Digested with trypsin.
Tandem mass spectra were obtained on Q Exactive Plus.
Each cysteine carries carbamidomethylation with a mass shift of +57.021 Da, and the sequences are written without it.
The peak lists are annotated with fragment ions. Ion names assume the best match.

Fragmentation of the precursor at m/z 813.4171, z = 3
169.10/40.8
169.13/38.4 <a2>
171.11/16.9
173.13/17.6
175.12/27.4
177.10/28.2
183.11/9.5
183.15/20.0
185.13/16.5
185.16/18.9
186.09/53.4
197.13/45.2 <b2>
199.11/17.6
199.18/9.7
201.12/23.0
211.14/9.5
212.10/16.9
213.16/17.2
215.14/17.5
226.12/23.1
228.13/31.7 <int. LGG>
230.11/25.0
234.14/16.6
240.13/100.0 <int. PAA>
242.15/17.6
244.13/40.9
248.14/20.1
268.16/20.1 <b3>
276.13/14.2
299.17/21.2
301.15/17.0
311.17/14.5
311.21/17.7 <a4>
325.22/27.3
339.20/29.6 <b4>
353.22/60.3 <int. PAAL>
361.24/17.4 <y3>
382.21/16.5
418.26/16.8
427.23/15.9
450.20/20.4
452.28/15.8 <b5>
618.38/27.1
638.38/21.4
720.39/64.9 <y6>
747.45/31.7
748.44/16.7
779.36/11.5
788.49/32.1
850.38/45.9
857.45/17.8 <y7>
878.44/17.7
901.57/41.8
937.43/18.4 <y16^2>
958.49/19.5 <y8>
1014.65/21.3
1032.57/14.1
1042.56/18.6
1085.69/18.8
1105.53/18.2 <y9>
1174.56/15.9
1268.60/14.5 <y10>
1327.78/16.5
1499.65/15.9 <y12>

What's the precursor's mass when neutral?
It comes to 2437.229 Da, via (m/z − 1.00728) × 3.

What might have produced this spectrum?
VPAALLGGLFACYM[Oxidation]THPFDTIK (0.99)

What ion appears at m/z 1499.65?
m/z 1499.65 represents y12, namely the last 12 residues (ACYMTHPFDTIK), charge 1+.

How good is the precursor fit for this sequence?
From the calculated m/z, 813.4131, an error of +4.9 ppm follows.

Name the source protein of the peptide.
Mitochondrial carrier (PTTT1_LOCUS15778, A0A8J9X3F5), residues 160 to 181.

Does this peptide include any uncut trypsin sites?
None present.